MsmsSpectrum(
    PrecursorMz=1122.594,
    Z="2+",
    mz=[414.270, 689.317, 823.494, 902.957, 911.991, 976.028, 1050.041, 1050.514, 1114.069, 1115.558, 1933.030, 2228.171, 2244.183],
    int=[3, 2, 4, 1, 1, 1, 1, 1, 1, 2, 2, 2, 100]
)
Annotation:
y4	414.270
y8	823.494
b5	689.317
b8 +TLF	1050.514
y17-NH3	1933.030
p-NH3(2+)	1114.069
p	2244.183
Proposed peptide: FFQHETLFENKPLAQGPLK
Estimated probability: 0.60
Not ruled out: none

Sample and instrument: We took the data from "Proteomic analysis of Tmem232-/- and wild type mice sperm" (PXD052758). Source organism: Mus musculus. Conditions of this sample: material: sperm from caudal epididymis; time: 8 weeks old; multiplexed genotypes: Tmem232 knockout and wild type. Proteins were proteolysed with trypsin. The instrument in this experiment was timsTOF Pro. These are deconvoluted peaks, so an ion of higher charge, the precursor included, can appear at its 1+ m/z.